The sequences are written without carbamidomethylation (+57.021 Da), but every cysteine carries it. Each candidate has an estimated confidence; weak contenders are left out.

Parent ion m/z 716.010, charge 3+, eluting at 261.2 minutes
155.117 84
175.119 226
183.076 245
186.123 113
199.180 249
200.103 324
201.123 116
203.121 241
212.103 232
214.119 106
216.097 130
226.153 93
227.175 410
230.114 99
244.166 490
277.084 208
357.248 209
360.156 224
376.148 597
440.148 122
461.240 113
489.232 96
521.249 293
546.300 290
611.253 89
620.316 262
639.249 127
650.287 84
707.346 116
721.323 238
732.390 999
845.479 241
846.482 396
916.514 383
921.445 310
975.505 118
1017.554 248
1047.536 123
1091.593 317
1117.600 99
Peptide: AQM[Oxidation]EYFNTQTALPYDLPK
How sure: 0.90
Also possible: none found
PTMs: oxidation on M3
Elemental formula: C97H144N22O31S
Explained intensity: 45%
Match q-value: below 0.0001
Protein match: Aminopeptidase (TRIADDRAFT_36517, B3S7T8)
Residues: 243-260
Neutral mass: 2145.008 Da
Labelled peaks: b2-NH3 at 183.076, b2 at 200.103, y2-H2O at 226.153, y2 at 244.166, y3 at 357.248, internal-PYD at 376.148, internal-M[Oxidation]EY at 440.148, internal-LPYD at 489.232, a5 at 611.253, b5 at 639.249, y6 at 732.390, y7 at 845.479, y8 at 916.514, y9 at 1017.554
Probably mixed in: SDIGDVILVGGMTR/2 at m/z 716.88, with y1 at 175.119, y5 at 521.249, y6 at 620.316, y8 at 846.482, y11 at 1117.600

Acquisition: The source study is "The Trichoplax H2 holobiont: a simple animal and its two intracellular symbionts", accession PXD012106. The sample comes from Trichoplax sp. H2. Recorded for this sample: material: whole animals. Protein cleavage by trypsin. MS instrument: Q Exactive | fragmentation: HCD.